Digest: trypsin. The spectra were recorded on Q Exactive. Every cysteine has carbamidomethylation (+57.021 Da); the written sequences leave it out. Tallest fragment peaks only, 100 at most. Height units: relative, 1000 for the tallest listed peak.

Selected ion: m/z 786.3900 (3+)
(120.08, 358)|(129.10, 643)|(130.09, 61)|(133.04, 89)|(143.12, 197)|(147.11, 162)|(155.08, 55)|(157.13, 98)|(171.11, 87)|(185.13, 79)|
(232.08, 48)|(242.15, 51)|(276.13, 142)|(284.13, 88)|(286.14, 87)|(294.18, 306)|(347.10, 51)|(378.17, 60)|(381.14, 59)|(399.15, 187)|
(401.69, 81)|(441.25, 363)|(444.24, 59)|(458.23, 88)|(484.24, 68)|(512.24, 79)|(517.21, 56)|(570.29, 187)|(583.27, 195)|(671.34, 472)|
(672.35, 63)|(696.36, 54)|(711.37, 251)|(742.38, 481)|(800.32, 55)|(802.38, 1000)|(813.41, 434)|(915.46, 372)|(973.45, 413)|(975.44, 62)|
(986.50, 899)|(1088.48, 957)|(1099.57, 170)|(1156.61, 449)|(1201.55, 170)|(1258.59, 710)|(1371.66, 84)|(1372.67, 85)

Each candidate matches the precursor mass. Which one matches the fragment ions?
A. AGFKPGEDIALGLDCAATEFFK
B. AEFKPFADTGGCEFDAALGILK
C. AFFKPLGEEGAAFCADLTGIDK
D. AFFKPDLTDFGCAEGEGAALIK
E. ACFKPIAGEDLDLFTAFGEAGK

A fits best. Tally of matched b and y ions: 19 for A, 1 for B, 1 for C, 2 for D and 2 for E.

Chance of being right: 0.99
Fragment matches: imm. F at 120.08, y(1)-H2O at 129.10, y(1)-NH3 at 130.09, imm. C(cam) at 133.04, int. LG-CO at 143.12, y(1) at 147.11, int. PG at 155.08, int. IA-CO at 157.13, int. LG at 171.11, int. IA at 185.13, int. CA at 232.08, int. ALG at 242.15, int. PGE at 284.13, int. GLD at 286.14, y(2) at 294.18, int. DCA at 347.10, int. TEF at 378.17, int. PGED at 399.15, b(8)(2+) at 401.69, y(3) at 441.25, b(9)(2+) at 458.23, int. PGEDI at 512.24, y(4) at 570.29, int. PGEDIA at 583.27, y(5) at 671.34, y(6) at 742.38, b(8) at 802.38, y(7) at 813.41, b(9) at 915.46, y(8) at 973.45, b(10) at 986.50, y(9) at 1088.48, b(11) at 1099.57, b(12) at 1156.61, y(10) at 1201.55, y(11) at 1258.59, y(12) at 1371.66, y(12) 13C at 1372.67